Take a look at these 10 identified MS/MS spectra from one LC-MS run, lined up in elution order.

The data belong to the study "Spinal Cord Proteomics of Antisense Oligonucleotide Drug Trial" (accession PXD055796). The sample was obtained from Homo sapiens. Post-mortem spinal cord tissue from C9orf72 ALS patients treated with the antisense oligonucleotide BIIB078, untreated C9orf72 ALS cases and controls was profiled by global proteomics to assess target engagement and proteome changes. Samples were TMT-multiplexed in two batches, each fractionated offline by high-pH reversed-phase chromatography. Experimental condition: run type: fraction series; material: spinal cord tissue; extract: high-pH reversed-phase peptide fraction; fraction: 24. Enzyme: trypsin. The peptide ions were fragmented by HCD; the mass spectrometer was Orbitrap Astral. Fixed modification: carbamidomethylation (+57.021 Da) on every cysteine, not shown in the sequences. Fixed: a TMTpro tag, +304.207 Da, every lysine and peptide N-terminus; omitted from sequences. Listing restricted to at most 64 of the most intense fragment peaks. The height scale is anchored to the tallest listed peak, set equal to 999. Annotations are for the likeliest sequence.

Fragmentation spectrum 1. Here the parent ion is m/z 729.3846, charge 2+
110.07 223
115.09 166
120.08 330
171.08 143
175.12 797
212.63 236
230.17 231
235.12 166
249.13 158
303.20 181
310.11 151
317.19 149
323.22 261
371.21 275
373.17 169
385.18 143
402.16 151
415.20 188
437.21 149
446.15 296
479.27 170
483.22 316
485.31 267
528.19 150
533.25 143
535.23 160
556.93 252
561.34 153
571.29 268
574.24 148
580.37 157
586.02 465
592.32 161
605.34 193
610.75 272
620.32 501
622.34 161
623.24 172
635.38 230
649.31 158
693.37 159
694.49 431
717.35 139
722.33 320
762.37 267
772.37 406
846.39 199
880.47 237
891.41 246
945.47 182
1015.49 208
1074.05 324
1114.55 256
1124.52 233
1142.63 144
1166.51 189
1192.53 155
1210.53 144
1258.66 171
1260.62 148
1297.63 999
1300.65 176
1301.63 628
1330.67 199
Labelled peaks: 175.12 y1, 317.19 y3, 717.35 y7, 846.39 y8, 945.47 y9, 571.29 b8 2+, 533.25 y10-NH3 2+, 485.31 a2, 110.07 imm. H
Proposed sequence: AHVEAAEEAAR
ID confidence: 98%
Competing matches: -
Order not fixed by the main ion series: A1-H2, A5-E8

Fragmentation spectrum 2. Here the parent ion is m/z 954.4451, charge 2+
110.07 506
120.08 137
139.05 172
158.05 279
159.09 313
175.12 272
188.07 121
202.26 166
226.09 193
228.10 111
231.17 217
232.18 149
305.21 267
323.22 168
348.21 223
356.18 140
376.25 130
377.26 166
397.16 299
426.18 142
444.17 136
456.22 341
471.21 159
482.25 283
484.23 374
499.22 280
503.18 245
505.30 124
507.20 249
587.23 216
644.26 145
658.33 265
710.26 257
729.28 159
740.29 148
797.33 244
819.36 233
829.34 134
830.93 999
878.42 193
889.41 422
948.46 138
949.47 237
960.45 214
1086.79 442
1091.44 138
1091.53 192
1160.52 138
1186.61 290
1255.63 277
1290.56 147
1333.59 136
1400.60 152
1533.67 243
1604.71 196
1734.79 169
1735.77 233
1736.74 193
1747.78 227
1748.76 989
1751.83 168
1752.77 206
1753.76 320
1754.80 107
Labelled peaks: 175.12 y1, 658.33 y5, 889.41 y7, 960.45 y8, 1160.52 y10, 376.25 b1, 505.30 b2, 948.46 b6, 1604.71 b12, 159.09 imm. W, 305.21 tag ion
Proposed sequence: AENEEAAACPAWER
ID confidence: 90%
Competing matches: -
Order not fixed by the main ion series: N3-E4, E5-A6, A8-C9, P10-W12

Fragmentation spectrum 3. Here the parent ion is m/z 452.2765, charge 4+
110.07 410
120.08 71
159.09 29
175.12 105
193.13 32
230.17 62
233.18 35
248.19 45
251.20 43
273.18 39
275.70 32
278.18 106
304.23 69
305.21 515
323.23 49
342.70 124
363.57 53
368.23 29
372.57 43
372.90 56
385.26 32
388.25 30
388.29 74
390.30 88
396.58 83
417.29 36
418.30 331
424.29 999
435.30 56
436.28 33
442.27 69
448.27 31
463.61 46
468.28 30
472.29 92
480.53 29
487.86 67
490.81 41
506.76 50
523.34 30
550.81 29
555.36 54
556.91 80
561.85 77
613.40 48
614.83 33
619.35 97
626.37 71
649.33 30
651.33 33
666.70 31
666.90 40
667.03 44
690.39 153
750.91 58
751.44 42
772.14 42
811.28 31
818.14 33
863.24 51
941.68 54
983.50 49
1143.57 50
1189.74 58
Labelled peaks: 175.12 y1, 385.26 y3, 193.13 y3 2+, 472.29 y4, 619.35 y5, 690.39 y6, 561.85 y7 2+, 626.37 y8 2+, 463.61 y9 3+, 418.30 b1, 555.36 b2, 278.18 b2 2+, 342.70 b3 2+, 372.90 b4 3+, 396.58 b5 3+, 368.23 y3-NH3, 751.44 b8-NH3 2+, 390.30 a1, 110.07 imm. H, 120.08 imm. F, 305.21 tag ion
Proposed sequence: IHEKAFSPLR
ID confidence: 99%
Competing matches: -
Order not fixed by the main ion series: P8-L9

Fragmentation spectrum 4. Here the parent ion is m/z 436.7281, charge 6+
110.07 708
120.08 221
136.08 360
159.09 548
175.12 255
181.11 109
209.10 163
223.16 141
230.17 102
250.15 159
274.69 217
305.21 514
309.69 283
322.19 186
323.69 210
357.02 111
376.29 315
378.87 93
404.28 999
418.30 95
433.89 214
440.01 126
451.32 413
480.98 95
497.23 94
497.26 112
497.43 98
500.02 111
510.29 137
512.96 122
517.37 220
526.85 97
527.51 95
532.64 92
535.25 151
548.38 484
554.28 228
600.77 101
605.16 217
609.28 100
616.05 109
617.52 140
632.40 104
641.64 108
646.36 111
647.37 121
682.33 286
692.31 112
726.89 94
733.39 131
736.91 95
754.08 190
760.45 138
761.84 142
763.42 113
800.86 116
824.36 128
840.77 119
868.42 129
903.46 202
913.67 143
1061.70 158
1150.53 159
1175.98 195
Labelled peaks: 175.12 y1, 497.26 y4, 554.28 y5, 682.33 y6, 868.42 y7, 609.28 y10 2+, 404.28 b1, 517.37 b2, 600.77 y10-NH3 2+, 376.29 a1, 433.89 parent-NH3 6+, 322.19 int. LAH, 110.07 imm. H, 136.08 imm. Y, 159.09 imm. W, 305.21 tag ion
Proposed sequence: VILAHIHYM[Oxidation]PDHWQGNAHR
ID confidence: 90%
Competing matches: -
Order not fixed by the main ion series: L3-M9, P10-H12, N16-H18

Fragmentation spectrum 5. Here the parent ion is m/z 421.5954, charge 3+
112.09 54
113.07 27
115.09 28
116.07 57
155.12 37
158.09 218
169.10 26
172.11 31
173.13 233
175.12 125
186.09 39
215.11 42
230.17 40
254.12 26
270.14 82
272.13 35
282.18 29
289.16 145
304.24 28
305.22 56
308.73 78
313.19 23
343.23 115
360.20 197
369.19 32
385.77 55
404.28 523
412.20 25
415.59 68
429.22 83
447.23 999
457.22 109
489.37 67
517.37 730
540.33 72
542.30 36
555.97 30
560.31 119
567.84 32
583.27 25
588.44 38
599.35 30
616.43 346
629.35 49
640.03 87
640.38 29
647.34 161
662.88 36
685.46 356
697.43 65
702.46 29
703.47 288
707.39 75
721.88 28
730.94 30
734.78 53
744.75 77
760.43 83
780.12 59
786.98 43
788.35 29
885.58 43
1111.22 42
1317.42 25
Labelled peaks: 175.12 y1, 289.16 y3, 360.20 y4, 447.23 y5, 560.31 y6, 647.34 y7, 404.28 b1, 517.37 b2, 616.43 b3, 703.47 b4, 158.09 y1-NH3, 215.11 y2-NH3, 272.13 y3-NH3, 429.22 y5-H2O, 542.30 y6-H2O, 685.46 b4-H2O, 885.58 b6-H2O, 489.37 a2, 588.44 a3, 415.59 parent-H2O 3+, 112.09 imm. R-NH3
Proposed sequence: VLVSLSAGGR
ID confidence: 99%
Competing matches: -
Order not fixed by the main ion series: none

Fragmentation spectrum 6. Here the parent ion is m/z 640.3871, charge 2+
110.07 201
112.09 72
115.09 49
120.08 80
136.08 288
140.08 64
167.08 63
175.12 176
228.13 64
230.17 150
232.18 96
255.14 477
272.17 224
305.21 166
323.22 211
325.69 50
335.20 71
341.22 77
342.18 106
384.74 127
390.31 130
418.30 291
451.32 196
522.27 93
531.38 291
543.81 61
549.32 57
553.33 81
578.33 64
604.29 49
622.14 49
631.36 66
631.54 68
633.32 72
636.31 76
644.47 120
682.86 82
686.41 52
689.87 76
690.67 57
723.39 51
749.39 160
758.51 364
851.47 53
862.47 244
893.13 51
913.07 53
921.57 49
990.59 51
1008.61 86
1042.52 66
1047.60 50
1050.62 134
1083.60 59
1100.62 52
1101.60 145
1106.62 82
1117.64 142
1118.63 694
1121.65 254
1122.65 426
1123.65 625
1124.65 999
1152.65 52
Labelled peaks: 175.12 y1, 272.17 y2, 522.27 y4, 636.31 y5, 749.39 y6, 862.47 y7, 418.30 b1, 531.38 b2, 644.47 b3, 758.51 b4, 921.57 b5, 1008.61 b6, 255.14 y2-NH3, 342.18 y3-NH3, 990.59 b6-H2O, 390.31 a1, 341.22 int. ILN, 112.09 imm. R-NH3, 136.08 imm. Y, 305.21 tag ion
Proposed sequence: LILNYSPR
ID confidence: 99%
Competing matches: -
Order not fixed by the main ion series: none

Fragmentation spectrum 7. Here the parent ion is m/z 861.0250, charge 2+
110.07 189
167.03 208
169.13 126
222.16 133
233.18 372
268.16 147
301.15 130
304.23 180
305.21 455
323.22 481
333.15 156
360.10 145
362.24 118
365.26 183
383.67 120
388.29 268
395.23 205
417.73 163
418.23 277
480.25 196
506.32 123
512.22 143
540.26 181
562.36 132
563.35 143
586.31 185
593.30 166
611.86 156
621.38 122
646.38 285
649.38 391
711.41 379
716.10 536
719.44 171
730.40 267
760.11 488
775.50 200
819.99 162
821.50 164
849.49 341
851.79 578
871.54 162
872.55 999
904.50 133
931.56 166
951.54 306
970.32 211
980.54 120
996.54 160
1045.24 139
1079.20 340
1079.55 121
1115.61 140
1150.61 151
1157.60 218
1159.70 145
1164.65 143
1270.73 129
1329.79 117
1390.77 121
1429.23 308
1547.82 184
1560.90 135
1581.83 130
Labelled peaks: 775.50 y4, 872.55 y5, 1159.70 y8, 362.24 b1, 562.36 b3, 649.38 b4, 849.49 b6, 1270.73 b10, 621.38 a4, 821.50 a6, 305.21 tag ion
Proposed sequence: GSLSLSPPLNK
ID confidence: 99%
Competing matches: -
Order not fixed by the main ion series: S2-L3, L5-S6, P8-N10

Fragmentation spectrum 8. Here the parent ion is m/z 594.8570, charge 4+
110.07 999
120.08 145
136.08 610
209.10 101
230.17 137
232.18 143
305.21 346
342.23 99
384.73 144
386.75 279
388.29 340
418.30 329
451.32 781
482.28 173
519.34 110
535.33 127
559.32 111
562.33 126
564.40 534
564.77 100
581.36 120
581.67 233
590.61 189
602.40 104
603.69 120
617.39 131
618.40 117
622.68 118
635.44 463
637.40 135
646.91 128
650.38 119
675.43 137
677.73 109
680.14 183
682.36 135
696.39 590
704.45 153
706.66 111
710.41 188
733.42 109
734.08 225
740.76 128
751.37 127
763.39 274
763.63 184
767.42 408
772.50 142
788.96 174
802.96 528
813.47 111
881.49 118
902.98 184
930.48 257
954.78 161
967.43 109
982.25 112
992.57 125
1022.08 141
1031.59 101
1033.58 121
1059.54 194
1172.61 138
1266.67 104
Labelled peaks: 451.32 y1, 564.40 y2, 635.44 y3, 772.50 y4, 386.75 y4 2+, 418.30 b1, 581.36 b2, 696.39 b3, 767.42 b4, 930.48 b5, 1059.54 b6, 1172.61 b7, 802.96 b8 2+, 618.40 y3-NH3, 590.61 parent-NH3 4+, 209.10 int. HA, 675.43 int. ELK, 110.07 imm. H, 136.08 imm. Y, 305.21 tag ion
Proposed sequence: LYDAYELKHALK
ID confidence: 99%
Competing matches: -
Order not fixed by the main ion series: none

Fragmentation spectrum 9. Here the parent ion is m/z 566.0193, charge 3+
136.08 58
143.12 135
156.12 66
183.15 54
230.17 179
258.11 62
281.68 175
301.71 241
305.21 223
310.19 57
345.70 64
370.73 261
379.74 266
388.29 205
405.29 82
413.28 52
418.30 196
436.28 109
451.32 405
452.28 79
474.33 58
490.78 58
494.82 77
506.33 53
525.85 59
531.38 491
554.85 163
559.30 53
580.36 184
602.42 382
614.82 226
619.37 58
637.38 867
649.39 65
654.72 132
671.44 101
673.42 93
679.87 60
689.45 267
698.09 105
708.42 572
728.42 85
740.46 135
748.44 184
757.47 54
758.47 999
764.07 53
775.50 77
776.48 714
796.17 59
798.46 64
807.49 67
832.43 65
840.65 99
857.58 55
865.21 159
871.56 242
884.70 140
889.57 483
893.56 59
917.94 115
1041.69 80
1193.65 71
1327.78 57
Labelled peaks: 451.32 y1, 580.36 y2, 637.38 y3, 708.42 y4, 807.49 y5, 418.30 b1, 531.38 b2, 602.42 b3, 689.45 b4, 776.48 b5, 889.57 b6, 281.68 y2-H2O 2+, 619.37 y3-H2O, 310.19 y3-H2O 2+, 671.44 b4-H2O, 758.47 b5-H2O, 871.56 b6-H2O, 258.11 int. AGE, 305.21 tag ion
Proposed sequence: LIASSLVAGEK
ID confidence: 99%
Competing matches: -
Order not fixed by the main ion series: none

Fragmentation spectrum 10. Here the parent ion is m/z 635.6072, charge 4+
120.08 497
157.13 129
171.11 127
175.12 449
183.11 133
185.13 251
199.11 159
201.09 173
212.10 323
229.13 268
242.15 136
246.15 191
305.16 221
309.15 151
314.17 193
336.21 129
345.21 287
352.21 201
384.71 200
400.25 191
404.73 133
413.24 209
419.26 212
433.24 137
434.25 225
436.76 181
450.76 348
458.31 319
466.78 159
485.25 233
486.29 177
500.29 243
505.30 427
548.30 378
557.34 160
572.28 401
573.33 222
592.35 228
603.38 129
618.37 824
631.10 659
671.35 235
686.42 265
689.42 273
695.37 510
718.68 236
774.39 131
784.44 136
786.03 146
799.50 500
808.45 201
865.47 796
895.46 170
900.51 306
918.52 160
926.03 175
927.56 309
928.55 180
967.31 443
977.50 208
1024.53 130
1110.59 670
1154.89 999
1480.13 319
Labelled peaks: 175.12 y1, 485.25 y3, 572.28 y4, 671.35 y5, 784.44 y6, 1110.59 y9, 434.25 b1, 505.30 b2, 618.37 b3, 689.42 b4, 918.52 b6, 305.16 y2-NH3, 895.46 y7-NH3, 900.51 b6-H2O, 631.10 parent-H2O 4+, 314.17 int. LAE, 413.24 int. VLAE, 120.08 imm. F
Proposed sequence: EALAQTVLAEVPTQLVSYFR
ID confidence: 99%
Competing matches: -
Order not fixed by the main ion series: Q5-T6, V7-V11, P12-Q14, Y18-F19
Another precursor seems to contribute: NEFIGLQLLDVLAR [z=3] - 246.15 y2, 458.31 y4, 548.30 b2, 573.33 y5, 686.42 y6, 695.37 b3, 799.50 y7, 808.45 b4, 865.47 b5, 927.56 y8